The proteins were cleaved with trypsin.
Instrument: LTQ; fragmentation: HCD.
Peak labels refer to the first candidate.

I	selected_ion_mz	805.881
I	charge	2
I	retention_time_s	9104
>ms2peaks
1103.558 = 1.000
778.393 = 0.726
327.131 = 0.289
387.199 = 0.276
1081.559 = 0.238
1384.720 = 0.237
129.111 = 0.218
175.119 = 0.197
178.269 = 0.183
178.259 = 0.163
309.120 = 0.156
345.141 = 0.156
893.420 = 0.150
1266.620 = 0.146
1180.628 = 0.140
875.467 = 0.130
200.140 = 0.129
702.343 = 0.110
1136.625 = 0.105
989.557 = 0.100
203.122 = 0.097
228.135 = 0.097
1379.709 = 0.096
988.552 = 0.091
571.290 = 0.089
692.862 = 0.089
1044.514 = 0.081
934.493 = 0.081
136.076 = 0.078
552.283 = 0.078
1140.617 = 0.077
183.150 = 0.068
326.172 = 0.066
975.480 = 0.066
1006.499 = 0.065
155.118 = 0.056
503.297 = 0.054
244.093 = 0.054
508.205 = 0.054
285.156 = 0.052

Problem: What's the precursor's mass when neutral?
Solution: In daltons, 1609.747, from (m/z − 1.00728) × 2.

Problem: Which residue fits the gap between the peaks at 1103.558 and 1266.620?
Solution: The peaks are 163.062 apart, matching tyrosine (Y) with residue mass 163.063.

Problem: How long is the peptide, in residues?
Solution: 13 residues long.

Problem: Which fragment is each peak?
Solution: imm. Y 136.08, y1 175.12, internal PID 326.17, b3-H2O 327.13, b3 345.14, b4 508.21, y9^2 552.28, y6 778.39, y7 893.42, y8 1006.50, y9 1103.56, y10 1266.62

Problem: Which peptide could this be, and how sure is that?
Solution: ESQYPIDPMFLDR, 99%